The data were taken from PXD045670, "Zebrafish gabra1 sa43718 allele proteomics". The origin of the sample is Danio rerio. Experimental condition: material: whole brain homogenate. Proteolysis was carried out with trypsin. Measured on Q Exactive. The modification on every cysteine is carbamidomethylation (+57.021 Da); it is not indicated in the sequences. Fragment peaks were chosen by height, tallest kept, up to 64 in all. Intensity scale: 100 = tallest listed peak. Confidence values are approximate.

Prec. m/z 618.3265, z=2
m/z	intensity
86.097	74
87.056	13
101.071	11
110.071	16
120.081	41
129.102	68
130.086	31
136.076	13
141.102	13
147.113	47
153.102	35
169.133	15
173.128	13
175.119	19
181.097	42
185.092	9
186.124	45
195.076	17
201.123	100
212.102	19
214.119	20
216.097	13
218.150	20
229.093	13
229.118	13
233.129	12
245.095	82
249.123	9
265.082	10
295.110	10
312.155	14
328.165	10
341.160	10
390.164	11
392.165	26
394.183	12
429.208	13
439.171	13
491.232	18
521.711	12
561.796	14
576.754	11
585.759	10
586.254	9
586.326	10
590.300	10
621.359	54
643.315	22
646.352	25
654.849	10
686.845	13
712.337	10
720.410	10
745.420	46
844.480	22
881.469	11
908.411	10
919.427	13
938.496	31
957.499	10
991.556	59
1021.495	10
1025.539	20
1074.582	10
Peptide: PM(ox)FVVNTNVAK
Match confidence: high
Other candidates: -
Modifications: oxidation on M2 | Chemical formula: C55H90N14O16S | Theoretical neutral mass: 1234.6380 Da | Intensity explained: 48% | Backbone bonds with an ion: 7 of 10 | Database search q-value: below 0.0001 | Protein match: Macrophage migration inhibitory factor (mif, Q0ZBR7) | Residues: 2-12 | Taxon: Danio rerio
Marked peaks:
* 147.113 = y1
* 218.150 = y2
* 646.352 = y6
* 745.420 = y7
* 991.556 = y9
* 245.095 = b2
* 392.165 = b3
* 491.232 = b4
* 590.300 = b5
* 919.427 = b8
* 129.102 = y1-H2O
* 130.086 = y1-NH3
* 201.123 = y2-NH3
* 181.097 = b2-CH4SO
* 328.165 = b3-CH4SO
* 1025.539 = b10-CH4SO
* 586.326 = prec-CH4SO^2+
* 429.208 = VNTN internal
* 87.056 = imm N
* 120.081 = imm F